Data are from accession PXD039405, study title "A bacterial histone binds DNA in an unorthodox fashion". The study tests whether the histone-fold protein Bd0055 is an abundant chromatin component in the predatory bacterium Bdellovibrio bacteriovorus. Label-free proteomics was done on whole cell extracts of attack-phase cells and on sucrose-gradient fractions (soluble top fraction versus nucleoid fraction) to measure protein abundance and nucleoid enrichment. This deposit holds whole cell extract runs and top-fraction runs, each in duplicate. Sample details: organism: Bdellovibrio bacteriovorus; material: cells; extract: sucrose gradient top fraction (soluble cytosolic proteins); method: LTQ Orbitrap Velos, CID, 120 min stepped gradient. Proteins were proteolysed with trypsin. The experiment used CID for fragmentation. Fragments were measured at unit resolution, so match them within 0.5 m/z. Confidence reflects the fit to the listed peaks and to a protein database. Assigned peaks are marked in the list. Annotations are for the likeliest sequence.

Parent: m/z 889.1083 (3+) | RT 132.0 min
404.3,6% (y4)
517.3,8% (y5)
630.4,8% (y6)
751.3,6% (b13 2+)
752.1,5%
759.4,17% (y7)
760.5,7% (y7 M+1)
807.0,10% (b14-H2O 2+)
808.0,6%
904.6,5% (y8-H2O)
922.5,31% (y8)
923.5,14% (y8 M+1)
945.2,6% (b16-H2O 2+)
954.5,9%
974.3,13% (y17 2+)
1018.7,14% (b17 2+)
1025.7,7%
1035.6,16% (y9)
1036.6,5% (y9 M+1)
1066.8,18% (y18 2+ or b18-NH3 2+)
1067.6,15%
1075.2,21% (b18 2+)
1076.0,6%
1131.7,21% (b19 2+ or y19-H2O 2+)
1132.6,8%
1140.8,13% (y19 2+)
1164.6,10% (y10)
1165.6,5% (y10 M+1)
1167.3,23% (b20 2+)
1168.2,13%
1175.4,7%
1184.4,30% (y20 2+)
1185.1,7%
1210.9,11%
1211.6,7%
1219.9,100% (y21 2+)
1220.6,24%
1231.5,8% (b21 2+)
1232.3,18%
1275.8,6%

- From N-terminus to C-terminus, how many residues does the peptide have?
  23 residues long.

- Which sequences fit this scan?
  #1 VQASFWGTHVEMQELYELIAEGK (0.99)

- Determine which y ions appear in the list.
  y4, y5, y6, y7, y8, y9, y10, y17, y19, y20 and y21.

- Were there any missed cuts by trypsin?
  Zero missed sites.

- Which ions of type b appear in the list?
  b13, b17, b18, b20 and b21.

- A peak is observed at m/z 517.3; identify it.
  Ion y5 is the peak at m/z 517.3: the last 5 residues (IAEGK), charge 1+.